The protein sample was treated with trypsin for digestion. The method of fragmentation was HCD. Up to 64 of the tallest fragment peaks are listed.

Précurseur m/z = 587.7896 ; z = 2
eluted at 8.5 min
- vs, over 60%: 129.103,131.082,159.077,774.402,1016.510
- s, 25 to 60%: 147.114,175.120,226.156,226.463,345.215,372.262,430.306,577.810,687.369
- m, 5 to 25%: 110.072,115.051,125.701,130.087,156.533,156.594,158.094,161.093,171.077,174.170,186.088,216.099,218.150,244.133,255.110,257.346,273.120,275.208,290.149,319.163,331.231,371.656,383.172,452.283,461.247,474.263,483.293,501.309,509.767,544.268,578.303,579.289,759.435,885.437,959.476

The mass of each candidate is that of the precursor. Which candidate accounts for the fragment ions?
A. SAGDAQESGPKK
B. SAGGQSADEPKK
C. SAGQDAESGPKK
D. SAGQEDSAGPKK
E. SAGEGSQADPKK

Choose B, SAGGQSADEPKK. Matched b and y ion counts: 8 for A, 12 for B, 8 for C, 8 for D and 8 for E.

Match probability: 99%
Annotation: y1 147.11, y2 275.21, y3 372.26, y4 501.31, y6 687.37, y7 774.40, y9 959.48, y10 1016.51, y11^2 544.27, b2 159.08, b3 216.10, b4 273.12, y1-H2O 129.10, y1-NH3 130.09, y4-H2O 483.29, y8-NH3 885.44, b4-H2O 255.11, b5-H2O 383.17, a2 131.08, internal GG 115.05, internal GQ-CO 158.09, internal GQ 186.09, internal PK 226.16